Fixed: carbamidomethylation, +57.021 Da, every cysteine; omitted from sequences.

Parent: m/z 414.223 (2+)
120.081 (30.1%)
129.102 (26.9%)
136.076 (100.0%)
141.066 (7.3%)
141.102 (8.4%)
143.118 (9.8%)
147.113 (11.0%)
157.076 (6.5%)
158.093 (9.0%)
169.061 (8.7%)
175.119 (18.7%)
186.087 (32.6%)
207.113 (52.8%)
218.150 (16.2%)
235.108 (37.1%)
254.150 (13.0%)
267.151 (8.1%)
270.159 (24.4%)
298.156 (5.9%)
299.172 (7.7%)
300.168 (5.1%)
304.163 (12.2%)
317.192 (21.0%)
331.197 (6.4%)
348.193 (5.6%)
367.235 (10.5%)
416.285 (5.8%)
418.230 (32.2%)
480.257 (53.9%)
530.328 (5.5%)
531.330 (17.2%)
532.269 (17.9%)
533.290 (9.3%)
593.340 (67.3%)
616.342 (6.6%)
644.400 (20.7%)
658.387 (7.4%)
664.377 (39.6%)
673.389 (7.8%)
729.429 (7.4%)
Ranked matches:
* YALYAAR: 0.98
PTMs: none; Monoisotopic mass: 826.4337 Da; Explained intensity: 52%; Bond coverage: 5 of 6; Protein: Ubiquitin carboxyl-terminal hydrolase 42 (USP42, Q9H9J4); Position in protein: 1066-1072; Species: Homo sapiens
Peak identities:
- 136.076: Imm-Y
- 593.340: y5
- 480.257: y4
- 207.113: a2
- 664.377: y6
- 235.108: b2
- 317.192: y3
- 175.119: y1
- 158.093: y1-17
- 348.193: b3
- 300.168: y3-17

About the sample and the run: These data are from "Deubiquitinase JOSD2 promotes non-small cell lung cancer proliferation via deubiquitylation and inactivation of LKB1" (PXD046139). The sample comes from Homo sapiens. Sample details: material: cell lysate affinity pull-down. The digest was prepared with trypsin. Mass spectrometer: Q Exactive Plus. Fragmentation method: HCD.